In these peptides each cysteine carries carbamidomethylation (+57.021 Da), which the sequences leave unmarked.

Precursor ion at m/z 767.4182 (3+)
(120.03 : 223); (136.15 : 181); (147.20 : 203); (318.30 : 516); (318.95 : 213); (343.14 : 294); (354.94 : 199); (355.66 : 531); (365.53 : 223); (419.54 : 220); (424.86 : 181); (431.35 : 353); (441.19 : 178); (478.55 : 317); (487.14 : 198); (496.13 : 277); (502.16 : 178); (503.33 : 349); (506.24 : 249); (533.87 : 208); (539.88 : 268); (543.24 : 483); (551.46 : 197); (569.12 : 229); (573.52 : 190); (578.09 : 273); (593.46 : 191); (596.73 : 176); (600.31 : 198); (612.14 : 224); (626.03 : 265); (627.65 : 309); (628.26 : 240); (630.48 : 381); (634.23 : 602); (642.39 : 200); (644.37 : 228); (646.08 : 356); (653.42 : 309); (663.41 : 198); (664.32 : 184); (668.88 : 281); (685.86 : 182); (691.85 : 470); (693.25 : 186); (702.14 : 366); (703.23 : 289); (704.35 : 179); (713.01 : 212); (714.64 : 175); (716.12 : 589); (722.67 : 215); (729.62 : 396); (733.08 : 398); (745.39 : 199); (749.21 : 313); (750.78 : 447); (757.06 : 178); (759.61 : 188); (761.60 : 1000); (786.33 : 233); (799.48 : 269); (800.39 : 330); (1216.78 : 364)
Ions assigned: {"147.20": "y1", "318.30": "y3", "431.35": "y4", "630.48": "y6", "729.62": "y7", "365.53": "y7 2+", "800.39": "y8", "1216.78": "y12", "478.55": "b9 2+", "543.24": "b10 2+", "750.78": "b14 2+", "761.60": "p-H2O 3+"}
Leading candidate: RISGLVTEVESLTDAVQALGNK
Confidence: very strong, 99%
Close rivals: none close
Formula: C98H170N28O35
Calculated monoisotopic mass: 2299.2383 Da
Explained intensity: 27%
Backbone bonds with an ion: 8 of 21
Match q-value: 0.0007
Taxon: Mus musculus
Precursor neutral mass: 2299.233 Da
Order taken from the database: R1-V9, S11-D14, Q17-A18, G20-N21

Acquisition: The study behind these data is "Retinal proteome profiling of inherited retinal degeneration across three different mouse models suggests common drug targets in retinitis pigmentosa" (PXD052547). The sample was prepared from Mus musculus. Sample details: material: retina; genotype: RhoP23H/WT heterozygous; health: retinitis pigmentosa model (autosomal dominant). Digestion enzyme: trypsin. Acquired on Orbitrap Fusion Lumos with HCD. The fragment scans are low resolution (about ±0.5 m/z).